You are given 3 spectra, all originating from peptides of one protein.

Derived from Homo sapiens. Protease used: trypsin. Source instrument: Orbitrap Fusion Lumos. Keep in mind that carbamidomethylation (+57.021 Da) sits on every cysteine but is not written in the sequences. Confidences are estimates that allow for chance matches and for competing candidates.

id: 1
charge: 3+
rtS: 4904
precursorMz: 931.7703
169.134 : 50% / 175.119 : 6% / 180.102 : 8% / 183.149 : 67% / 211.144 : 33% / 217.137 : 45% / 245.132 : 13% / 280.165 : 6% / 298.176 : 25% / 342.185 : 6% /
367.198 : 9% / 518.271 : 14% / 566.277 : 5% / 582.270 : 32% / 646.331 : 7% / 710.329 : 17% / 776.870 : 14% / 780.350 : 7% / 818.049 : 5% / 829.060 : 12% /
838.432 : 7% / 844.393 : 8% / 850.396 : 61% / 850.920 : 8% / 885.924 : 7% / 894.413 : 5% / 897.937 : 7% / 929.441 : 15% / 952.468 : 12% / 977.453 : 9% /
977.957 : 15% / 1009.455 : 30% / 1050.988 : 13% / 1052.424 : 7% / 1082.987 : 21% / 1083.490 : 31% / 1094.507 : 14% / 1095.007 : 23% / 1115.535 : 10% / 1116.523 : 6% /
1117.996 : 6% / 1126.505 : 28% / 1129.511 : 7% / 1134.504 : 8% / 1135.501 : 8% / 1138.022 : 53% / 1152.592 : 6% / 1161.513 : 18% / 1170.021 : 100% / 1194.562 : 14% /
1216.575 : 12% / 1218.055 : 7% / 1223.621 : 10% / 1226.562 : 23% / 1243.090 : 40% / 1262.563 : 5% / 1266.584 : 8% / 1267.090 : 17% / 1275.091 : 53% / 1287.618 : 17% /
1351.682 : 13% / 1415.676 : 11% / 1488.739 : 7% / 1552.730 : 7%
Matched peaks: y1 +R at 175.119, y4 +PM(ox)Y at 582.270, y5 +Q at 710.329, y6 +K at 838.432, y7 +N at 952.468, y8 +Y at 1115.535, y9 +T at 1216.575, y10 +A at 1287.618, y11 +Q at 1415.676, y12 +H at 1552.730, y12²⁺ at 776.870, y14²⁺ +AF at 885.924, y15²⁺ +S at 929.441, y16²⁺ +C at 1009.455, y17²⁺ +F at 1082.987, y18²⁺ +S at 1126.505, y19²⁺ +S at 1170.021, y20²⁺ +L at 1226.562, y20³⁺ at 818.049, y21²⁺ +P at 1275.091, y21³⁺ at 850.396, b2 +LM at 245.132, b3 +P at 342.185, b10 at 1094.507, y4-CH4SO at 518.271, y5-CH4SO at 646.331, y10-CH4SO at 1223.621, y11-CH4SO at 1351.682, y12-CH4SO at 1488.739, y16-CH4SO²⁺ at 977.453, y17-CH4SO²⁺ at 1050.988, y18-NH3²⁺ at 1117.996, y19-CH4SO²⁺ at 1138.022, y19-NH3²⁺ at 1161.513, y20-CH4SO²⁺ at 1194.562, y20-NH3²⁺ at 1218.055, y21-CH4SO²⁺ at 1243.090, y21-NH3²⁺ at 1266.584, a2 at 217.137, int. PL-CO at 183.149, int. PL at 211.144, int. PLS-H2O at 280.165, int. PLS at 298.176, y16-CH4SO²⁺ M+1 at 977.957, y17²⁺ M+1 at 1083.490, y21-NH3²⁺ M+1 at 1267.090
Candidate sequences: {"LMPLSSFCSAFHQATYNKQPM(ox)YR": "99%"}

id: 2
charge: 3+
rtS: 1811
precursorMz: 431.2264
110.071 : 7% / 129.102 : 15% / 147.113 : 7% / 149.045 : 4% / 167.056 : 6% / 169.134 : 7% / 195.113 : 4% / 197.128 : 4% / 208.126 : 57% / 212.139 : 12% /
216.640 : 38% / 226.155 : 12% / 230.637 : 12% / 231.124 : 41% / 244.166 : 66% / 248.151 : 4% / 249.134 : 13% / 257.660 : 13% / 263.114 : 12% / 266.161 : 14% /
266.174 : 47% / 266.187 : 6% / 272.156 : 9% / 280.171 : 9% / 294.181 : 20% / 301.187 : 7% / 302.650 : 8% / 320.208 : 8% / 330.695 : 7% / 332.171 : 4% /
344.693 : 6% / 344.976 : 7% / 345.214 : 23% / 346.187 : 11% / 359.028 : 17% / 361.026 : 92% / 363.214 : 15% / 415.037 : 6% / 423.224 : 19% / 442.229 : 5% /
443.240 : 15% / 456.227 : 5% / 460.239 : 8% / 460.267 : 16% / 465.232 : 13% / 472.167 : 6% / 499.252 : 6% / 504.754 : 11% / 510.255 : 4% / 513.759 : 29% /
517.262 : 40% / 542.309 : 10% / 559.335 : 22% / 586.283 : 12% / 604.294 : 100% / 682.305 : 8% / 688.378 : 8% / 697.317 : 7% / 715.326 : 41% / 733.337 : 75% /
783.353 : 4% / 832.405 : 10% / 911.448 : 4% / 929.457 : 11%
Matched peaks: y1 +K at 147.113, y2 +P at 244.166, y3 +T at 345.214, y4 +D at 460.239, y5 +G at 517.262, y6 +S at 604.294, y6²⁺ at 302.650, y7 +E at 733.337, y8 +V at 832.405, y9 +P at 929.457, y9²⁺ at 465.232, y10²⁺ +P at 513.759, b2 +KH at 266.161, b3 +P at 363.214, b4 +P at 460.267, b4²⁺ at 230.637, b5 +V at 559.335, b5²⁺ at 280.171, b6 +E at 688.378, b6²⁺ at 344.693, y1-H2O at 129.102, y2-H2O at 226.155, y4-H2O at 442.229, y5-H2O at 499.252, y6-H2O at 586.283, y7-H2O at 715.326, y9-H2O at 911.448, y9-H2O²⁺ at 456.227, y10-H2O²⁺ at 504.754, b2-H2O at 248.151, b2-NH3 at 249.134, b3-NH3 at 346.187, b4-NH3 at 443.240, b5-NH3 at 542.309, int. PV-CO at 169.134, int. PP at 195.113, int. PV at 197.128, int. PPV at 294.181, int. HPP at 332.171, int. PPVE at 423.224, int. PPVES at 510.255, imm(H) at 110.071
Candidate sequences: {"KHPPVESGDTPK": "99%"}

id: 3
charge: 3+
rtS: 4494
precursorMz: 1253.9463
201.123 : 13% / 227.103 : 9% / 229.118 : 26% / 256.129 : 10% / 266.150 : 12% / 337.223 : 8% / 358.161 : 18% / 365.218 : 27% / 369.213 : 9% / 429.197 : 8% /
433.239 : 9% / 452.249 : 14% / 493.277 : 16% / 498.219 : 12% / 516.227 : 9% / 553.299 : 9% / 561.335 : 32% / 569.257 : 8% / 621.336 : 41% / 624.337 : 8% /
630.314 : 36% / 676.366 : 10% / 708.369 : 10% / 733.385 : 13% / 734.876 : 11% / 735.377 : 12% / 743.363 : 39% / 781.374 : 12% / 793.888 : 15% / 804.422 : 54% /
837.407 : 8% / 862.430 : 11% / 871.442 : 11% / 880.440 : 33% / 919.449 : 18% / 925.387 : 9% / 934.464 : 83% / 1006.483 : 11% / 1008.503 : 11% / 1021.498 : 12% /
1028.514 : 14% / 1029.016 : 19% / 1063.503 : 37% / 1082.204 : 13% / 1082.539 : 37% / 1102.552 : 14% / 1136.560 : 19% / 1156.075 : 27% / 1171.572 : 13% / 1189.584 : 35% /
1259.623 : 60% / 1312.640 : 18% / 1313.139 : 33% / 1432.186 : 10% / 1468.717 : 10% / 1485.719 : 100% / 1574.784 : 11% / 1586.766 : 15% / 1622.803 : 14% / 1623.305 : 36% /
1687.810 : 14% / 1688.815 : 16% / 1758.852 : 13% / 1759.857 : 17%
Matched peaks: y4 at 433.239, y5 +K at 561.335, y6 +D at 676.366, y7 +G at 733.385, y8 +A at 804.422, y9 +D at 919.449, y10 +S at 1006.483, y11 +G at 1063.503, y13 +PV at 1259.623, y13²⁺ at 630.314, y15 +PE at 1485.719, y15²⁺ at 743.363, y16 +T at 1586.766, y16²⁺ at 793.888, y17 +T at 1687.810, y18 +A at 1758.852, y21²⁺ +PTV at 1028.514, y24²⁺ +PAS at 1156.075, y27²⁺ +PTD at 1312.640, y33²⁺ at 1622.803, b2 +VE at 229.118, b3 +E at 358.161, b4 +A at 429.197, b5 +S at 516.227, b8 +PPA at 781.374, b9 +V at 880.440, b10 +Q at 1008.503, b11 +Q at 1136.560, y29-NH3²⁺ at 1432.186, b5-H2O at 498.219, b9-H2O at 862.430, a2 at 201.123, int. PE at 227.103, int. ASP at 256.129, int. PPA at 266.150, int. PPAV at 365.218, int. PTVA at 369.213, int. PPAVQ at 493.277, int. PASPTV at 553.299, int. PTDPAS at 569.257, int. PPAVQQ at 621.336, y21²⁺ M+1 at 1029.016, y27²⁺ M+1 at 1313.139, y33²⁺ M+1 at 1623.305, y17 M+1 at 1688.815, y18 M+1 at 1759.857
Candidate sequences: {"VEEASPPAVQQPTDPASPTVATTPEPVGSDAGDKNATK": "99%"}

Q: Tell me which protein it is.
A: DNA (cytosine-5)-methyltransferase 3A (DNMT3A, Q9Y6K1).

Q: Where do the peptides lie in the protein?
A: KHPPVESGDTPK (56-67), VEEASPPAVQQPTDPASPTVATTPEPVGSDAGDKNATK (239-276), LMPLSSFCSAFHQATYNKQPMYR (344-366).

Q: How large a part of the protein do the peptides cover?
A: The peptides include 73 of the 912 residues of the protein (8%).